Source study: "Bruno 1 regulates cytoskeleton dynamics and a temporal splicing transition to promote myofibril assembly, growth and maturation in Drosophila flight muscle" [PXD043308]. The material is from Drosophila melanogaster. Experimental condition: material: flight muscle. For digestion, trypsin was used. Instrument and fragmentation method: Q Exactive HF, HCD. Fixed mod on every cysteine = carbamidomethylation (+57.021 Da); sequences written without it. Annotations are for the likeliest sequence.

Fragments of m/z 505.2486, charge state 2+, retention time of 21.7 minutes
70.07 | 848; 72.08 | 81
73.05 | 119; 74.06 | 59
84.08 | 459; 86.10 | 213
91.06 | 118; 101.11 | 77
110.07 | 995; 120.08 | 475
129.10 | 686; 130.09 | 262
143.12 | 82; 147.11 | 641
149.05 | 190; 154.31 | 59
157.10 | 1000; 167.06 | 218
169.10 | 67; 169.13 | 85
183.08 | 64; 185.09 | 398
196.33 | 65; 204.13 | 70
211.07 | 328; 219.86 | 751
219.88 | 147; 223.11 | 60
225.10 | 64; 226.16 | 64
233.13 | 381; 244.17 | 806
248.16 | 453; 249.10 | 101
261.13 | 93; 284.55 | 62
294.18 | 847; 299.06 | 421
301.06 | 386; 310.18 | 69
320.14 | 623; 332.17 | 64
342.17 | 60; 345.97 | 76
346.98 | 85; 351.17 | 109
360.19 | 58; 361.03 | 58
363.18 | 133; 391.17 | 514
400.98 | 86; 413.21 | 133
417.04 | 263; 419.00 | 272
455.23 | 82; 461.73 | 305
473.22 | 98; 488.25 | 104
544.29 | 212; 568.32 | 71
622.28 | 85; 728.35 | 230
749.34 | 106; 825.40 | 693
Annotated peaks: 157.10 -> a2, 110.07 -> imm. H, 70.07 -> imm. P, 825.40 -> y8, 129.10 -> y1-H2O, 147.11 -> y1, 84.08 -> imm. K-NH3, 185.09 -> b2, 461.73 -> y9(2+), 130.09 -> y1-NH3, 728.35 -> y7, 86.10 -> imm. L/I, 413.21 -> y8(2+), 622.28 -> PCLGGH internal, 455.23 -> y5, 101.11 -> imm. K, 568.32 -> y6, 204.13 -> y2
Candidates:
- SPPCLGGHGK (0.99)
Molecular formula: C42H68N14O13S | Error: +1.5 ppm | Intensity explained: 43% | Residues whose order the peaks leave open: G6-H8